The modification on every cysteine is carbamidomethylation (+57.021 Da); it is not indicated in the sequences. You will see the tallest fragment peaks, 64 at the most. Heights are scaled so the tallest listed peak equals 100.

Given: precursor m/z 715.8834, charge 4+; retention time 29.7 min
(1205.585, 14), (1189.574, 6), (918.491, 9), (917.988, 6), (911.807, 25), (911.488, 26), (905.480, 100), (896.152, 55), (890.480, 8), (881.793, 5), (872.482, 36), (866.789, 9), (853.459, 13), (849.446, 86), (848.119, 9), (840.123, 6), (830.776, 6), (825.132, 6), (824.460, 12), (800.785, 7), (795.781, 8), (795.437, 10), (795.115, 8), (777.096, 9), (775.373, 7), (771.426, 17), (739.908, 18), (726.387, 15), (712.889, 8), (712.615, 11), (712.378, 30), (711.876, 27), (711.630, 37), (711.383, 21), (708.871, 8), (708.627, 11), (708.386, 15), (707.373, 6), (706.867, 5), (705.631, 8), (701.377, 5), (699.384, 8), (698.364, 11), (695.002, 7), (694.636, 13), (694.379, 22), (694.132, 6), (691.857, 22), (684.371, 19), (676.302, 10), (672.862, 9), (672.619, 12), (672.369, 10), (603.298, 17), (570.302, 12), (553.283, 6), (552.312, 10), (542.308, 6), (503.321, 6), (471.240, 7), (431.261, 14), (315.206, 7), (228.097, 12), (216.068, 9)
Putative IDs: {"SSAGSAAPSRPAVSRPAAAAAVSRPASGGPAK": "90%"}
Chemical formula: C119H202N42O40
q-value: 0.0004
Protein match: Uncharacterized protein (Esi_0048_0111, D7G2R0)
Location: 286-317
Neutral mass: 2859.504 Da
Interpreted peaks:
(1205.585, 14) ?, (1189.574, 6) ?, (918.491, 9) b21++ isotope, (917.988, 6) b21++, (911.807, 25) ?, (911.488, 26) ?, (905.480, 100) b31+++, (896.152, 55) y30+++, (890.480, 8) ?, (881.793, 5) b30+++, (872.482, 36) y29+++, (866.789, 9) ?, (853.459, 13) y28+++, (849.446, 86) b29+++, (848.119, 9) ?, (840.123, 6) ?, (830.776, 6) ?, (825.132, 6) ?, (824.460, 12) y27+++, (800.785, 7) y26+++, (795.781, 8) ?, (795.437, 10) ?, (795.115, 8) ?, (777.096, 9) y25+++, (775.373, 7) ?, (771.426, 17) ?, (739.908, 18) y17++, (726.387, 15) b24+++, (712.889, 8) ?, (712.615, 11) ?, (712.378, 30) ?, (711.876, 27) parent-NH3++++ isotope, (711.630, 37) parent-NH3++++, (711.383, 21) parent-H2O++++, (708.871, 8) ?, (708.627, 11) ?, (708.386, 15) ?, (707.373, 6) ?, (706.867, 5) ?, (705.631, 8) ?, (701.377, 5) ?, (699.384, 8) ?, (698.364, 11) ?, (695.002, 7) ?, (694.636, 13) ?, (694.379, 22) ?, (694.132, 6) y31++++, (691.857, 22) b15++, (684.371, 19) y8+, (676.302, 10) ?, (672.862, 9) ?, (672.619, 12) y30++++ isotope, (672.369, 10) y30++++, (603.298, 17) ?, (570.302, 12) b13++, (553.283, 6) ?, (552.312, 10) ?, (542.308, 6) ?, (503.321, 6) ?, (471.240, 7) ?, (431.261, 14) ?, (315.206, 7) y3+, (228.097, 12) b3-H2O+, (216.068, 9) ?

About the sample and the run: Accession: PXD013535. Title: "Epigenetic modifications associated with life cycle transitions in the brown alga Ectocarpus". The sample originates from Ectocarpus siliculosus. Conditions of this sample: strain: Ec32; material: histones from isolated nuclei; extract: acid-extracted histones, SDS-PAGE gel band, protease digest. Cleaved with trypsin. Instrument used: Q Exactive HF-X. Fragmentation used: HCD.